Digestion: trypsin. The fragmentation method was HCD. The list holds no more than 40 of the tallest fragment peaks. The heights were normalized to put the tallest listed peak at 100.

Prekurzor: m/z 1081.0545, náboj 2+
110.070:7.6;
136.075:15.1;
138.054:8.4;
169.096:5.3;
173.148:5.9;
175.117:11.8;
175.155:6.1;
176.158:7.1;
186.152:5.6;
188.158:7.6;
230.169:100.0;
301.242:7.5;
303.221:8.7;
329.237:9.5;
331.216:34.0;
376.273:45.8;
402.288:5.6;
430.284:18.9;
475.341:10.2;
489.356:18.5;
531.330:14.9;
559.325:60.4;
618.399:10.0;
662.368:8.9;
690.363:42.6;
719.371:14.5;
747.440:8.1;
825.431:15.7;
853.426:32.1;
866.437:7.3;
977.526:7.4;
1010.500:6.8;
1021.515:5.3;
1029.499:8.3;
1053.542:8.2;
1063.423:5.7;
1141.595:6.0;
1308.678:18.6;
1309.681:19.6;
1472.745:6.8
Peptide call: [TMT6plex]-TVEMYPAYTEEELK[TMT6plex] 99%
Elemental formula: C92[13C]8H155N17[15N]2O31S
Mass error: -5.6 ppm
Matched intensity: 77%
Backbone bonds with an ion: 11 of 13
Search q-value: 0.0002
Order not fixed by the main ion series: P6-A7, T9-E10
Fragment ions:
imm Y 136.08
PA internal 169.10
cleaved tag 230.17
a1 303.22
b1 331.22
y1 376.27
a2 402.29
b2 430.28
y2 489.36
a3 531.33
b3 559.33
y3 618.40
a4 662.37
b4 690.36
y4 747.44
a5 825.43
b5 853.43
y6 977.53
b7 1021.52
y9 1308.68
y9 M+1 1309.68